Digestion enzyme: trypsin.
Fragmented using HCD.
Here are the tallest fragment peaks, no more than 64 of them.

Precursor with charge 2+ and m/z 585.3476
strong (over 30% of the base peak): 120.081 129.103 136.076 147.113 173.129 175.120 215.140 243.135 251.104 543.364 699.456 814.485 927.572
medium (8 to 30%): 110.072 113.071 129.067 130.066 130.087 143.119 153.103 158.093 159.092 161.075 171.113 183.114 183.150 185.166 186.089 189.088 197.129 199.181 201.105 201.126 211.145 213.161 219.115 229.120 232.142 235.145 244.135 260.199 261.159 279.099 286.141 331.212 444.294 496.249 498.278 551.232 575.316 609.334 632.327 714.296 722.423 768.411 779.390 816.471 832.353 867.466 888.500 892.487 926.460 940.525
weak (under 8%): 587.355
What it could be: {"ELIDGVVLVGR": "tentative, 50%", "ELLDGVVLVGR": "tentative, 50%"}
The sequence fits with Ile and with Leu.
Precursor neutral mass: 1168.681 Da
Fragment annotation under the best match: y1+ (175.120), y2+ (232.142), y3+ (331.212), y4+ (444.294), y5+ (543.364), y7+ (699.456), y8+ (814.485), y9+ (927.572), b2+ (243.135), y1-NH3+ (158.093), b6-H2O+ (609.334), a2+ (215.140), internal IDG (286.141)